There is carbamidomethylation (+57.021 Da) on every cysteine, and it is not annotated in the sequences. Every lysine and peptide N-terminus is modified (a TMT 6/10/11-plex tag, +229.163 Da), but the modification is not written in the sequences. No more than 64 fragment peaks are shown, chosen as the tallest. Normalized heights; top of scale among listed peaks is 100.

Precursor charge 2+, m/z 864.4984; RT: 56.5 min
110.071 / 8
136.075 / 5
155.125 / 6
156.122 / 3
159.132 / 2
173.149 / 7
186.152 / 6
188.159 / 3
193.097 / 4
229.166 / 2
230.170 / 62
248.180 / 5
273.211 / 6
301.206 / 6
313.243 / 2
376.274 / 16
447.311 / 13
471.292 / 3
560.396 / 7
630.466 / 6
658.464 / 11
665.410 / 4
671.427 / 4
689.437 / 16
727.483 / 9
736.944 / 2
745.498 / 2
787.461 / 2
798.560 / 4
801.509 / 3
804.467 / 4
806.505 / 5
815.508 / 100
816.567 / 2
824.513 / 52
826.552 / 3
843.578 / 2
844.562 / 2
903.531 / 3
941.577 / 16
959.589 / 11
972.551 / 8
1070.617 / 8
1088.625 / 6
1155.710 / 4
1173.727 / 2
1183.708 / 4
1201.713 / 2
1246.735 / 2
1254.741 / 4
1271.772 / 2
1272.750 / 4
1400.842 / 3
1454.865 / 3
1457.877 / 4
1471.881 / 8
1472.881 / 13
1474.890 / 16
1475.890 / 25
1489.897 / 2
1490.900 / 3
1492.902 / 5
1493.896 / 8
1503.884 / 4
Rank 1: AKS[Phospho]VDEIAK (99%)
Modified residues: phosphorylation on S3
Calculated monoisotopic mass: 1726.9839 Da
Share of listed intensity explained: 55%
Bond coverage: 8 of 8
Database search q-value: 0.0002
Protein match: Protein FAM83G (FAM83G, A6ND36)
Position in protein: 354-362
Precursor neutral mass: 1726.982 Da
Interpreted peaks:
110.071 / 8 "?"
136.075 / 5 "?"
155.125 / 6 "?"
156.122 / 3 "?"
159.132 / 2 "?"
173.149 / 7 "?"
186.152 / 6 "?"
188.159 / 3 "?"
193.097 / 4 "?"
229.166 / 2 "?"
230.170 / 62 "whole tag"
248.180 / 5 "?"
273.211 / 6 "a1"
301.206 / 6 "b1"
313.243 / 2 "?"
376.274 / 16 "y1"
447.311 / 13 "y2"
471.292 / 3 "b5-H3PO4++"
560.396 / 7 "y3"
630.466 / 6 "a2"
658.464 / 11 "b2"
665.410 / 4 "y8-H3PO4++"
671.427 / 4 "y4-H2O"
689.437 / 16 "y4"
727.483 / 9 "b3-H3PO4"
736.944 / 2 "?"
745.498 / 2 "?"
787.461 / 2 "?"
798.560 / 4 "?"
801.509 / 3 "?"
804.467 / 4 "y5"
806.505 / 5 "?"
815.508 / 100 "prec-H3PO4++"
816.567 / 2 "?"
824.513 / 52 "?"
826.552 / 3 "b4-H3PO4"
843.578 / 2 "?"
844.562 / 2 "?"
903.531 / 3 "y6"
941.577 / 16 "b5-H3PO4"
959.589 / 11 "?"
972.551 / 8 "y7-H3PO4"
1070.617 / 8 "b6-H3PO4"
1088.625 / 6 "?"
1155.710 / 4 "?"
1173.727 / 2 "?"
1183.708 / 4 "b7-H3PO4"
1201.713 / 2 "?"
1246.735 / 2 "?"
1254.741 / 4 "b8-H3PO4"
1271.772 / 2 "?"
1272.750 / 4 "?"
1400.842 / 3 "?"
1454.865 / 3 "?"
1457.877 / 4 "?"
1471.881 / 8 "?"
1472.881 / 13 "?"
1474.890 / 16 "?"
1475.890 / 25 "?"
1489.897 / 2 "?"
1490.900 / 3 "?"
1492.902 / 5 "?"
1493.896 / 8 "?"
1503.884 / 4 "?"

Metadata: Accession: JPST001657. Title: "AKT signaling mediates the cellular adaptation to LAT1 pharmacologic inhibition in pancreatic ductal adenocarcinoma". Species sampled: Homo sapiens. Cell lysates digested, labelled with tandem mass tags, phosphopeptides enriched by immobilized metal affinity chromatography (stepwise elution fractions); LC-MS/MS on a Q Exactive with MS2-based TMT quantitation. For digestion, trypsin was used. Instrument | Q Exactive.